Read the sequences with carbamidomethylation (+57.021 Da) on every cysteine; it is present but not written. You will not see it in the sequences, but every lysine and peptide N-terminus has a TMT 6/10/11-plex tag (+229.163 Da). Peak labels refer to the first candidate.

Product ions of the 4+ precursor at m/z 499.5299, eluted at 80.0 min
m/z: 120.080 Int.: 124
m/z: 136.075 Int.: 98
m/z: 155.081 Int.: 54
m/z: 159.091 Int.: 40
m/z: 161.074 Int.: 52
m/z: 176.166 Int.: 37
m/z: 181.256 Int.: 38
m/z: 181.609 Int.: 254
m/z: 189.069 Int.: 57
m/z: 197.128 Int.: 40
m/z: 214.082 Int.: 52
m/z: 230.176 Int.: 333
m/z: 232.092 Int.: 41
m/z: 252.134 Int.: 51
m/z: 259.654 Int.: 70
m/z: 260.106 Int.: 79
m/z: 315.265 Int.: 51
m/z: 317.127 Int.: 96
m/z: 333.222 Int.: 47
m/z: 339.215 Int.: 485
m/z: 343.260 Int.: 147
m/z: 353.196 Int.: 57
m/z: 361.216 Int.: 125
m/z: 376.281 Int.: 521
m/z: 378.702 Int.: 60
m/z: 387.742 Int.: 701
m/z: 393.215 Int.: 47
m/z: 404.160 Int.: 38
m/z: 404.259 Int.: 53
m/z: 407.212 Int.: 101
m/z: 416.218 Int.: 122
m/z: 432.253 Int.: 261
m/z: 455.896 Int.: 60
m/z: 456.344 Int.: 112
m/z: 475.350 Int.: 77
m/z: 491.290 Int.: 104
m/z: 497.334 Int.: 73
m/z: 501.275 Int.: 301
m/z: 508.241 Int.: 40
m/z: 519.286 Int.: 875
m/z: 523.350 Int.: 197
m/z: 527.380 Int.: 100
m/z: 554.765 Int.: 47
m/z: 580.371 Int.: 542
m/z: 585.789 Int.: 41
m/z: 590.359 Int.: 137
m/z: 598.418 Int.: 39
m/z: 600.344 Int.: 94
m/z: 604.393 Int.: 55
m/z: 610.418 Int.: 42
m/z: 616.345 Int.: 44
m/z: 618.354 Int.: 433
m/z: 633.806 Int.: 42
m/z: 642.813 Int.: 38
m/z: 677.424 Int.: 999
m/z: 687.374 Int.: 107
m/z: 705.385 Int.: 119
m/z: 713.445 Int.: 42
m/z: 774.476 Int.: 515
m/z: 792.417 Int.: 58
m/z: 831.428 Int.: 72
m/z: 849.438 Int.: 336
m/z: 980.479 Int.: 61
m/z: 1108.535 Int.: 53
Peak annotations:
mz,ion
677.424,y4
519.286,b3
387.742,y5++
580.371,y3
376.281,y1
774.476,y5
339.215,y4++
618.354,b4
849.438,b7
501.275,b3-H2O
432.253,b2
523.350,y2
590.359,a4
361.216,b1
120.080,imm. F
705.385,b5
687.374,b5-H2O
491.290,a3
600.344,b4-H2O
831.428,b7-H2O
980.479,b8
792.417,b6
189.069,int. GM
155.081,int. PG
1108.535,b9
404.259,a2
161.074,int. GM-CO
214.082,int. SSG-H2O
333.222,a1
232.092,int. SSG
404.160,int. SGMQ
Leading candidate: MASVSSGMQLPPGFK, secure, 99%
Mods: only the fixed ones
Share of listed intensity explained: 75%
Bond coverage: 14 of 14
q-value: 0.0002
Protein's organism: Escherichia coli
Measured neutral mass: 1994.090 Da

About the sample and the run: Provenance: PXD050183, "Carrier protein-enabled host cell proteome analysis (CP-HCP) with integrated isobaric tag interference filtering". The sample derives from Escherichia coli. Conditions of this sample: strain: DH5-alpha; material: cell lysate digest; medium: LB broth. Protein digestion was performed with trypsin. How were the spectra acquired? On Orbitrap Fusion, using HCD.